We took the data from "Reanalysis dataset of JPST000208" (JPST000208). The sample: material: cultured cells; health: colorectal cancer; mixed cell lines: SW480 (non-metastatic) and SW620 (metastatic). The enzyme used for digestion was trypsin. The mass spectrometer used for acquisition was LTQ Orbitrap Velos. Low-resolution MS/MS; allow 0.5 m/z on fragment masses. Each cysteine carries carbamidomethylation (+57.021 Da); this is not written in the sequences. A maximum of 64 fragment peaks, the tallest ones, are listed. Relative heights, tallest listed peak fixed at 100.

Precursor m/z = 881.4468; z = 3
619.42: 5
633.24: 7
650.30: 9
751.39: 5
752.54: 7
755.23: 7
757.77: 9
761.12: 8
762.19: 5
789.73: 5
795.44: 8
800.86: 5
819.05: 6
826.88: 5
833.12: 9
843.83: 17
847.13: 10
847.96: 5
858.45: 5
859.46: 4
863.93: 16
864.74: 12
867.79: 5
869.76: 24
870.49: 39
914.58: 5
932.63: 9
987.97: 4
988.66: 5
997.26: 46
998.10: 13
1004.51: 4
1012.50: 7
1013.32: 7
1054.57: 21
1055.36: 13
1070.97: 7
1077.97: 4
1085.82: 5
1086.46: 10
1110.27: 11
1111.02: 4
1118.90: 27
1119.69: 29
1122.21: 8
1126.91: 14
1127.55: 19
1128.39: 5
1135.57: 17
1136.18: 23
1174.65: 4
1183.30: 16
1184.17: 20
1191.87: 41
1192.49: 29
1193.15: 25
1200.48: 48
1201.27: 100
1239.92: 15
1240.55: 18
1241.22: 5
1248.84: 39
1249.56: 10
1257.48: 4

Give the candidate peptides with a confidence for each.
NKYEDEINKRTEMENEFVLIK, confident

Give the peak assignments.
{"y19²⁺": 1200.48, "y16²⁺": 997.26, "b19²⁺ or y19-H2O²⁺": 1191.87, "b20²⁺": 1248.84, "y17²⁺": 1054.57, "b18²⁺": 1135.57, "b19-H2O²⁺": 1183.30, "b17²⁺": 1086.46, "y15²⁺": 932.63, "b5": 650.30, "b16²⁺": 1012.50, "b5-NH3": 633.24, "y13²⁺": 819.05, "y5": 619.42}